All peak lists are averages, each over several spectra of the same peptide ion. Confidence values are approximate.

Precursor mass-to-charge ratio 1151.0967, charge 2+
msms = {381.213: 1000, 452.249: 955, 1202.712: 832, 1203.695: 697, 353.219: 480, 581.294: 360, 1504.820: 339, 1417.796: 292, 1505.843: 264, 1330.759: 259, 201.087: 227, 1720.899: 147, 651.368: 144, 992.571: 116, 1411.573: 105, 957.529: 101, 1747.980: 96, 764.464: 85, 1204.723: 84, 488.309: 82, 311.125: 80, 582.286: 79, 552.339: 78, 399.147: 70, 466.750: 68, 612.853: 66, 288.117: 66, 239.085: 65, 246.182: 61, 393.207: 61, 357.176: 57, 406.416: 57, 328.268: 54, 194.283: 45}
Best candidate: Q[-17.0265]LGVAESESSGAPIDLLYELVK
Chance of being right: 99%
Chemical formula: C103H165N23O36
Protein match: Protein Wiz (Wiz, O88286)
Residues: 928-949
Species: Mus musculus
Residues the ladder does not order: Q1-V4, S7-E8, G11-A12, P13-I14, D15-L16, E19-L20, V21-K22
Ion assignments: 246.182 -> y2; 488.309 -> y4; 651.368 -> y5; 764.464 -> y6; 992.571 -> y8; 1202.712 -> y10; 1330.759 -> y12; 1417.796 -> y13; 1504.820 -> y14; 1720.899 -> y16; 381.213 -> b4; 452.249 -> b5; 581.294 -> b6; 353.219 -> a4; 201.087 -> internal AE; 288.117 -> internal AES; 357.176 -> internal GVAE; 552.339 -> internal PIDLL; 1505.843 -> y14 13C

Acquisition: The sample was sourced from Mus musculus. Spectra were acquired by HCD fragmentation.